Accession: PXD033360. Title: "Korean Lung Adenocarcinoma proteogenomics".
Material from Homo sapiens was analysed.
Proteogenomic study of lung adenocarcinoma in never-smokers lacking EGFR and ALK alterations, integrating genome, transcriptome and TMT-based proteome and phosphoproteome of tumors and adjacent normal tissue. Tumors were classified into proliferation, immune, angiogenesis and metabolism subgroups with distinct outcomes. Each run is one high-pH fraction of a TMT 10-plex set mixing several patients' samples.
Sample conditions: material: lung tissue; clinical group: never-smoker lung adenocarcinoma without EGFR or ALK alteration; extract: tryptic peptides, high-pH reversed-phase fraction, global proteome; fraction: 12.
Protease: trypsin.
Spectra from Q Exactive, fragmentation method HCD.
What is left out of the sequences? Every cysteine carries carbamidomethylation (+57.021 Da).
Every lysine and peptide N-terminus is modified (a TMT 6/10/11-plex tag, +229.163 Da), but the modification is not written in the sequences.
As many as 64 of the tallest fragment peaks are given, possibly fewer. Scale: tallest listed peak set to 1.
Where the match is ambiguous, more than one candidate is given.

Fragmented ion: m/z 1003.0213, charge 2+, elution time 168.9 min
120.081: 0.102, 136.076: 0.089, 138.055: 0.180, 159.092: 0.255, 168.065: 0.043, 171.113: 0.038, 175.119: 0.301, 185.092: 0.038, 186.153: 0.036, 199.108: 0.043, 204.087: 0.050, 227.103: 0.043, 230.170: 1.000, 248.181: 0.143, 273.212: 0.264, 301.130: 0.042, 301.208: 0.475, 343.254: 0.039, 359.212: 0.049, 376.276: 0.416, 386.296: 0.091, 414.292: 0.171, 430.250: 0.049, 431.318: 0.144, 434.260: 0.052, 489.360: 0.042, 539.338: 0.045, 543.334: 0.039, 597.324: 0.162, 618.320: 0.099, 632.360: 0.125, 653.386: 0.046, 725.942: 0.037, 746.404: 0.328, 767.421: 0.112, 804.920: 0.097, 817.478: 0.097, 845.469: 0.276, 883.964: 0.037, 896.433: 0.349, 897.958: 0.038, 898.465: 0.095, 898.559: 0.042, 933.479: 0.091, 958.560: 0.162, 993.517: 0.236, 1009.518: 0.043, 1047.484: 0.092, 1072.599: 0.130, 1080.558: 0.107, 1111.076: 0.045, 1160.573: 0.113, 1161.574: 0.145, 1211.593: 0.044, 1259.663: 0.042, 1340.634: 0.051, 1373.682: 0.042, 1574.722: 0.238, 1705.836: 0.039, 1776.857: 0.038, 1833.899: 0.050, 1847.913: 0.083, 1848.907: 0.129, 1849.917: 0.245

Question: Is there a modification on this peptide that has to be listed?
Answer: Yes, it carries dioxidation on W3.

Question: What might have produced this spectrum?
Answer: AIW(diox)NVINWENVTER (confidence 90%)

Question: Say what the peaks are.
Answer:
| m/z | ion |
|---|---|
| 230.170 | whole tag |
| 301.208 | b1 |
| 746.404 | b4 |
| 175.119 | y1 |
| 845.469 | b5 |
| 273.212 | a1 |
| 159.092 | imm(W) |
| 1574.722 | y12-NH3 |
| 414.292 | b2 |
| 958.560 | b6 |
| 1161.574 | y9 isotope |
| 1072.599 | b7 |
| 632.360 | b3 |
| 1160.573 | y9 |
| 618.320 | y5 |
| 817.478 | a5 |
| 1047.484 | y8 |
| 386.296 | a2 |
| 1373.682 | y11 |

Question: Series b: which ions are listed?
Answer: b1, b2, b3, b4, b5, b6 and b7.

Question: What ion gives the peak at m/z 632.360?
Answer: m/z 632.360, ion b3, the first 3 residues (AIW), charge 1+.

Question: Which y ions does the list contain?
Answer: y1, y5, y8, y9 and y11.